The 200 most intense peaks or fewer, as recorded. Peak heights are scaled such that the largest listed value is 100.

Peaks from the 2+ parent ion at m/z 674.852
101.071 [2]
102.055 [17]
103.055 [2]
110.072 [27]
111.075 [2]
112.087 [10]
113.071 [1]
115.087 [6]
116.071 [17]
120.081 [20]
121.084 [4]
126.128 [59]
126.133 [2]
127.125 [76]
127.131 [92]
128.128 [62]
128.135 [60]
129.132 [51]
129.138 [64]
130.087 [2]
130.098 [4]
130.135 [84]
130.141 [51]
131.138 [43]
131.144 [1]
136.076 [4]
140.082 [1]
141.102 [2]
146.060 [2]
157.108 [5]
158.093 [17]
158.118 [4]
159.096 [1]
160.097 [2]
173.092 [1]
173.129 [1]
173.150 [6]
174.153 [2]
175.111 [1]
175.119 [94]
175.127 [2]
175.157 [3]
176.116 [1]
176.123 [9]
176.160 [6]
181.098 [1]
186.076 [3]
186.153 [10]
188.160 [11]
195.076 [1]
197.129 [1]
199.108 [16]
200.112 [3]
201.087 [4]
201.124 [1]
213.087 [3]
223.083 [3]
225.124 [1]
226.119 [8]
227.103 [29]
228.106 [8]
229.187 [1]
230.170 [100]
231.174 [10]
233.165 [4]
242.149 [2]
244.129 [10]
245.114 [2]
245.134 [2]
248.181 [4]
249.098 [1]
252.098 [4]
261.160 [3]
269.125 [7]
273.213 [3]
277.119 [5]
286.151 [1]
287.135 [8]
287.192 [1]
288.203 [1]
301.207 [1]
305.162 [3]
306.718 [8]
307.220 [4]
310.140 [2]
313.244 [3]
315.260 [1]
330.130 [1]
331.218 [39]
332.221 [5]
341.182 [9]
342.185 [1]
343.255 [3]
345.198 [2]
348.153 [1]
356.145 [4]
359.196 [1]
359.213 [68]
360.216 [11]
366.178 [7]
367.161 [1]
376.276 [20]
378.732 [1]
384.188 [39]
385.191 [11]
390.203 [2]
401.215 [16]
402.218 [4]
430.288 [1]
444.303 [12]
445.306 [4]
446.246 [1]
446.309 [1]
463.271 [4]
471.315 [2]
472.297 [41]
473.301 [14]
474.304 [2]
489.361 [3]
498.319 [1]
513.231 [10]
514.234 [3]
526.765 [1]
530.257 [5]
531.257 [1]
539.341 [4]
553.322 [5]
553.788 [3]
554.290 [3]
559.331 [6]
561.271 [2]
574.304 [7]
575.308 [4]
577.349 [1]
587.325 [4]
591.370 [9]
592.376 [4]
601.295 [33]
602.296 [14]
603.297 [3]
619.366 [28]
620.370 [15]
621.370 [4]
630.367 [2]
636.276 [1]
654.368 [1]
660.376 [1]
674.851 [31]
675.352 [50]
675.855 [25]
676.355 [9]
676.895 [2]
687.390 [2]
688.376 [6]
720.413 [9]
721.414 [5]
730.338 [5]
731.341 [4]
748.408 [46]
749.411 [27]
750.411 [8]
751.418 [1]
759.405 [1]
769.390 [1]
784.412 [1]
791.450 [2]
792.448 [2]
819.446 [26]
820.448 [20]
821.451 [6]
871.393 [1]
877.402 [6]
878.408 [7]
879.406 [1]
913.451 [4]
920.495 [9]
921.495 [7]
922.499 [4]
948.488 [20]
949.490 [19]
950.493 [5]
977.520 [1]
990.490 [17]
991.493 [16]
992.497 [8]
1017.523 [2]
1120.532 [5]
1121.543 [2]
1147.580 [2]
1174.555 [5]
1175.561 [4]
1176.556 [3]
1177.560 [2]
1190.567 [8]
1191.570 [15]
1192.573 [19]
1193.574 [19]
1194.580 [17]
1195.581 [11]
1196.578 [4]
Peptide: no reliable match
Observed mass: 1347.689 Da

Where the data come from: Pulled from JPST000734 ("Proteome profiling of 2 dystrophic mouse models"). Biological source: Mus musculus. Sample conditions: strain: C57BL/6 background; material: tibialis anterior muscle; health: mixed: healthy and Duchenne muscular dystrophy models; time: 80 weeks of age; multiplexed genotypes: wild type, mdx, mdx52 (3 mice each); fraction: IEF fraction 32. Digestion: trypsin. The measurements used Q Exactive as the mass spectrometer and HCD for fragmentation.